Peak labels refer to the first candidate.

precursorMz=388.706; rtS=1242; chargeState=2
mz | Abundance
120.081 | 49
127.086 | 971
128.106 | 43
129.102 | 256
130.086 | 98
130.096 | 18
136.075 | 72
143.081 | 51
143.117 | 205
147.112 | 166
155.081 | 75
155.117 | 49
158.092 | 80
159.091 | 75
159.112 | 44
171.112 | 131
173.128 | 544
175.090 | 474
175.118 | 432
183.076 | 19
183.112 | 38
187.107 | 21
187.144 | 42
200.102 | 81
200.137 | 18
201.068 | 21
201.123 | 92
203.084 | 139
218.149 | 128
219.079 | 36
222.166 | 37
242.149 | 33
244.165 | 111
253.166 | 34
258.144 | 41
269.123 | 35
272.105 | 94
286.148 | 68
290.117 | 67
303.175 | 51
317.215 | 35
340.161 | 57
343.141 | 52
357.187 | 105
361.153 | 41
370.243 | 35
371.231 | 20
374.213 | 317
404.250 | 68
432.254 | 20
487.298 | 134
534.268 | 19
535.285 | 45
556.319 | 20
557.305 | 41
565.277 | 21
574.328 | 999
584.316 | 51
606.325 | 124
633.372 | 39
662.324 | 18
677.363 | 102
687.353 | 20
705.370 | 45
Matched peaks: 175.12 -> y1 +R, 303.18 -> y2 +Q, 374.21 -> y3 +A, 487.30 -> y4 +I, 574.33 -> y5 +S, 705.37 -> y6 +M, 203.08 -> b2 +AM, 290.12 -> b3 +S, 158.09 -> y1-NH3, 286.15 -> y2-NH3, 357.19 -> y3-NH3, 556.32 -> y5-H2O, 557.31 -> y5-NH3, 687.35 -> y6-H2O, 272.11 -> b3-H2O, 175.09 -> a2, 173.13 -> int(SI-CO), 183.11 -> int(SI-H2O), 200.10 -> int(AQ), 201.07 -> int(MS-H2O), 201.12 -> int(SI), 219.08 -> int(MS)
Best hit: AMSIAQR
How sure: probable, 85%
Other possibilities: AMSLAQR [outside chance, 10%]
These differ only by I and L, which have the same mass.
Mods: none
Formula: C31H57N11O10S
Explained intensity: 52%
Backbone bonds with an ion: 6 of 6
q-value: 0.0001
Order not shown by the fragments: none

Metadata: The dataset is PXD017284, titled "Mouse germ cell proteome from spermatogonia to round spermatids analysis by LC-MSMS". The sample derives from Mus musculus. The sample: material: male germ cells; fraction: fraction 3. Enzymatic digestion was performed using trypsin. Run on Q Exactive HF, fragmented with HCD.